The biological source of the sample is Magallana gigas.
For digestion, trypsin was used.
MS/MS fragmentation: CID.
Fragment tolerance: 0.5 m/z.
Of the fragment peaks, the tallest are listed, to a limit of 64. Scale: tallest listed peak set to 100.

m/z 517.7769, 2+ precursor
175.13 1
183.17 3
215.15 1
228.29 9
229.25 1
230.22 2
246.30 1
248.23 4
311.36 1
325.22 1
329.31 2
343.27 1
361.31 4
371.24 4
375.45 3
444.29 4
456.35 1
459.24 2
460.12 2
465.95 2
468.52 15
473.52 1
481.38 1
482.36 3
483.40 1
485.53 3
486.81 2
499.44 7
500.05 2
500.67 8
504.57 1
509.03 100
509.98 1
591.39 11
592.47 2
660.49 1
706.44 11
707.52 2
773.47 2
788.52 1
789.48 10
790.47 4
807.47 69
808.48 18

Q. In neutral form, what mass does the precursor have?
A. Neutral mass: 1033.539 Da; formula: (m/z − 1.00728) × 2.

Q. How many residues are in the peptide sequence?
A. Residues: 9.

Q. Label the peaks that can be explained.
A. 375.45 y3 +LSR | 591.39 y5 +SE | 706.44 y6 +D | 807.47 y7 +T | 468.52 y8 2+ +K | 228.29 b2 +VK | 444.29 b4 +TD | 789.48 y7-H2O | 509.03 p-H2O 2+ | 592.47 y5 isotope | 707.52 y6 isotope | 808.48 y7 isotope

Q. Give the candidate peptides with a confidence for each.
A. VKTDSELSR
Chance of being right: 99%
Runners-up: -

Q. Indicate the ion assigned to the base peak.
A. You are looking at p-H2O 2+ at m/z 509.03, which corresponds to the whole peptide after loss of water.

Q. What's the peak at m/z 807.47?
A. The identity of the m/z 807.47 peak is y7: the last 7 residues (TDSELSR), charge 1+.

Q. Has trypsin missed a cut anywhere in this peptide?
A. 1 missed, following K2.

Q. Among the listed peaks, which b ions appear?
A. b2 and b4.